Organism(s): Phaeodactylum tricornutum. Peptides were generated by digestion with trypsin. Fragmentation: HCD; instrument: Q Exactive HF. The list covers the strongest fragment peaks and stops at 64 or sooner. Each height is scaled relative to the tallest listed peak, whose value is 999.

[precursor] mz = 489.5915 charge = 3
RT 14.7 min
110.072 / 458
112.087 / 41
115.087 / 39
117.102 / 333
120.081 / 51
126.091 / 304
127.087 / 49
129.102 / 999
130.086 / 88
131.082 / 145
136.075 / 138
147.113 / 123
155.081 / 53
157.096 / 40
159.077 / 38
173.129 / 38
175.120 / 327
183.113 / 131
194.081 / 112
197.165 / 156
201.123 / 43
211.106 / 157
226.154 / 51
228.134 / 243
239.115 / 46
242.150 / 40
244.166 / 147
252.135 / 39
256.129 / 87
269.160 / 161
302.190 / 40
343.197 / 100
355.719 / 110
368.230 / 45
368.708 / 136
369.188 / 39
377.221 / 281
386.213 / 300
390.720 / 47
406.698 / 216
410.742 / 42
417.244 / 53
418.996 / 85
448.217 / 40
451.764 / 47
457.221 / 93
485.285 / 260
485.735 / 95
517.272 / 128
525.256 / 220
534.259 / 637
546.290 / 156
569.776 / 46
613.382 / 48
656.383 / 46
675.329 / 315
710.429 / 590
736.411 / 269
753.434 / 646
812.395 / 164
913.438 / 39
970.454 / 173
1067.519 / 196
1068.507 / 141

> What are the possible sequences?
KLSAPGTHEELER
Match confidence: 0.99

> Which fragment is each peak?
{"110.072": "Imm-H", "112.087": "Imm-R-NH3", "175.120": "y(1)", "256.129": "internal SAP", "269.160": "b(6)-NH3^2", "406.698": "y(6)^2", "417.244": "y(3)", "448.217": "y(7)-H2O^2", "457.221": "y(7)^2", "485.735": "y(8)^2", "525.256": "y(9)-H2O^2", "534.259": "y(9)^2", "546.290": "y(4)", "569.776": "y(10)^2", "675.329": "y(5)", "812.395": "y(6)", "913.438": "y(7)", "970.454": "y(8)", "1067.519": "y(9)"}

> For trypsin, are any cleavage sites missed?
The sequence shows 1: after K1.